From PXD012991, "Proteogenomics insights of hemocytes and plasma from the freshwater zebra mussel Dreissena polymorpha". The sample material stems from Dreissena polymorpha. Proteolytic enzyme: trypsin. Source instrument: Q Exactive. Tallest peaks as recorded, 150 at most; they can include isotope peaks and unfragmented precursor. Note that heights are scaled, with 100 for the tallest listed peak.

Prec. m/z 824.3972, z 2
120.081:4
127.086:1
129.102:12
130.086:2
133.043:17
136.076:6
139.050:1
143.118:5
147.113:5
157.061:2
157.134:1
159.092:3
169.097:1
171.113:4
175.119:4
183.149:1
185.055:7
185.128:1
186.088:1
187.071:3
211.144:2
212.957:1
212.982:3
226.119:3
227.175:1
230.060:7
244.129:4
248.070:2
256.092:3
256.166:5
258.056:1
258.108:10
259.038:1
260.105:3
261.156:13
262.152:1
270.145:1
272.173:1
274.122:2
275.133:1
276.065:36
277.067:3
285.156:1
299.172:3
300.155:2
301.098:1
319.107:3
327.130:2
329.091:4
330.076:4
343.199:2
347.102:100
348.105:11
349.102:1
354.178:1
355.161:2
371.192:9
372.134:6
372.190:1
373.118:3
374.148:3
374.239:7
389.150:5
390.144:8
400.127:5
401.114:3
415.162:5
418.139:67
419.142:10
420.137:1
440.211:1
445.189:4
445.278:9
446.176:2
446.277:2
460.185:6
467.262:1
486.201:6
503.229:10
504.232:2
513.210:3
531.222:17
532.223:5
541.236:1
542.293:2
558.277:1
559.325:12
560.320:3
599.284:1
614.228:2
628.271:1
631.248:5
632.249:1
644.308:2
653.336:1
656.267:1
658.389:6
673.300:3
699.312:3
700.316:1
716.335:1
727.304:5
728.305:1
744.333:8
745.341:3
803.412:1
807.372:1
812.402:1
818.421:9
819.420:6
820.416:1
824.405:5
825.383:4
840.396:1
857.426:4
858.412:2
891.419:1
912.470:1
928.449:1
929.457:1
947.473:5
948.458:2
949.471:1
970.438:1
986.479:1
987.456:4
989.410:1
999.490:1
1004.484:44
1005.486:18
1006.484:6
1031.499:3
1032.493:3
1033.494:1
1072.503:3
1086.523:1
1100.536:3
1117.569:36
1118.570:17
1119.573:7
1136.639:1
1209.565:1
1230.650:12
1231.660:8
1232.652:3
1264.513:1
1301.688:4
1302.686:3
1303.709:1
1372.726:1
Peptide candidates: {"C[Carbamidomethyl]DAAIIGEC[Carbamidomethyl]VNALNK": "high, 99%"}
Chemical formula: C67H114N20O24S2
Share of listed intensity explained: 76%
Bond coverage: 12 of 14
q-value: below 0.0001
From protein: PDZ and LIM domain protein Zasp (DPMN_030916, A0A9D4RGT9)
Residues: 358-372
Species: Dreissena polymorpha
Neutral mass: 1646.780 Da
Order taken from the database: C1-D2, G7-E8
Peak identities:
147.113  y1 +K
261.156  y2 +N
374.239  y3 +L
445.278  y4 +A
559.325  y5 +N
658.389  y6 +V
818.421  y7 +C[Carbamidomethyl]
1004.484  y9 +GE
1117.569  y10 +I
1230.650  y11 +I
1301.688  y12 +A
1372.726  y13 +A
276.065  b2 +C[Carbamidomethyl]D
347.102  b3 +A
418.139  b4 +A
531.222  b5 +I
644.308  b6 +I
129.102  y1-H2O
130.086  y1-NH3
244.129  y2-NH3
542.293  y5-NH3
929.457  y8-H2O
986.479  y9-H2O
987.456  y9-NH3
1100.536  y10-NH3
258.056  b2-H2O
329.091  b3-H2O
400.127  b4-H2O
513.210  b5-H2O
133.043  a1
248.070  a2
319.107  a3
390.144  a4
503.229  a5
143.118  internal IG-CO
157.134  internal AI-CO
171.113  internal IG
185.128  internal AI
186.088  internal NA
187.071  internal DA
227.175  internal II
256.166  internal AAI
258.108  internal DAA
260.105  internal C[Carbamidomethyl]V
285.156  internal VNA
299.172  internal NAL
300.155  internal IGE
371.192  internal DAAI
374.148  internal C[Carbamidomethyl]VN
389.150  internal EC[Carbamidomethyl]V
445.189  internal C[Carbamidomethyl]VNA
460.185  internal IGEC[Carbamidomethyl]
277.067  b2 iso1
348.105  b3 iso1
419.142  b4 iso1
446.277  y4 iso1
504.232  a5 iso1
532.223  b5 iso1
819.420  y7 iso1
1005.486  y9 iso1
1006.484  y9 iso2
1118.570  y10 iso1
1119.573  y10 iso2
1231.660  y11 iso1
1302.686  y12 iso1